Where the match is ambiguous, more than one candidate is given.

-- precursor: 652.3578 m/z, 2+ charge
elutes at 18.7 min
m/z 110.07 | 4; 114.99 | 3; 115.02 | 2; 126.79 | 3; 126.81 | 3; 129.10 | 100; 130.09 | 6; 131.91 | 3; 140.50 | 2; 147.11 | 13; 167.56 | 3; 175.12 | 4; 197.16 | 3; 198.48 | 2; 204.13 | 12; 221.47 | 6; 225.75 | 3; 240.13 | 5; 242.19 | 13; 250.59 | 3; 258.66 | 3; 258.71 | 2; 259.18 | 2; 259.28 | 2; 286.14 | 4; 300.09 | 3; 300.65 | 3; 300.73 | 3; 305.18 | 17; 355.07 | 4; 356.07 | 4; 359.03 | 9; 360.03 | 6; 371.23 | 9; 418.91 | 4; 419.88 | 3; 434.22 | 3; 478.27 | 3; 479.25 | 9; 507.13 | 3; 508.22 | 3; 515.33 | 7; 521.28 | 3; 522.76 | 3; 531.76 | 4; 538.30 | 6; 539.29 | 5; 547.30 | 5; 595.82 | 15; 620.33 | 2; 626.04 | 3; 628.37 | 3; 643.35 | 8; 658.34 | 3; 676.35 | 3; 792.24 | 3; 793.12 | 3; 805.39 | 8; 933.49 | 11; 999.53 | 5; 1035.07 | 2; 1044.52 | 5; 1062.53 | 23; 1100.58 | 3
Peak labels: 147.11 is y1+, 204.13 is y2+, 305.18 is y3+, 434.22 is y4+, 547.30 is y5+, 676.35 is y6+, 805.39 is y7+, 933.49 is y8+, 1062.53 is y9+, 531.76 is y9++, 595.82 is y10++, 242.19 is b2+, 371.23 is b3+, 628.37 is b5+, 999.53 is b8+, 1100.58 is b9+, 129.10 is y1-H2O+, 130.09 is y1-NH3+, 658.34 is y6-H2O+, 1044.52 is y9-H2O+, 522.76 is y9-H2O++, 643.35 is parent-H2O++
Candidates:
1) LKEKEELETGK 0.99
Modified residues: none | Molecular formula: C56H98N14O21 | Theoretical neutral mass: 1302.7031 Da | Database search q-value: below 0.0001 | From protein: Eukaryotic translation initiation factor 5B (EIF5B, O60841) | Taxon: Homo sapiens | Measured neutral mass: 1302.701 Da

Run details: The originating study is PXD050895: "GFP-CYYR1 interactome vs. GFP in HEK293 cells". organism=Homo sapiens. The sample: strain: HEK293; material: cell lysate; extract: GFP-Trap affinity pull-down. The peptides result from digestion with trypsin. Peptides were fragmented with HCD and the spectra were recorded on Q Exactive HF-X.